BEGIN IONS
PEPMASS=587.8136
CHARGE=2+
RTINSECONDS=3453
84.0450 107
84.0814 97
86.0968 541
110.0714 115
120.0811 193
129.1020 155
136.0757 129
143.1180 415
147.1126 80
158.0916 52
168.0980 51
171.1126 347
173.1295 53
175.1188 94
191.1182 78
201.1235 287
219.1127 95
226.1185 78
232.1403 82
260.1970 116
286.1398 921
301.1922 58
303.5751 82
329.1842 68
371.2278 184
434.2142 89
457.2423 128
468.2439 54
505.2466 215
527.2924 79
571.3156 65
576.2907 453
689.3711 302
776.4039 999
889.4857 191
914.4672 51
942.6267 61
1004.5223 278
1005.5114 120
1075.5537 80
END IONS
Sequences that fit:
  VADISLAAW[Oxidation]GR: good
Chemical formula: C52H83N15O16
Theoretical neutral mass: 1173.6142 Da
Precursor error: -1.3 ppm
Explained intensity: 71%
Cleavages seen: 10 of 10
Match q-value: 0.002
Organism: Bos taurus
Order not fixed by the main ion series: none
Peaks accounted for: 86.0968 = immonium L/I; 143.1180 = a2; 158.0916 = y1-NH3; 171.1126 = b2; 173.1295 = internal IS-CO; 175.1188 = y1; 201.1235 = internal IS; 232.1403 = y2; 286.1398 = b3; 434.2142 = y3; 468.2439 = b5-H2O; 505.2466 = y4; 576.2907 = y5; 689.3711 = y6; 776.4039 = y7; 889.4857 = y8; 1004.5223 = y9; 1075.5537 = y10

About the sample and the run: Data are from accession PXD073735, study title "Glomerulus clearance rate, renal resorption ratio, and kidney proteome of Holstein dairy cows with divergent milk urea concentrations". The sample was prepared from Bos taurus. Experimental condition: strain: German Holstein; material: kidney cortex and medulla; medium: total mixed ration, 15% crude protein. Protease: trypsin. Acquired on Q Exactive HF.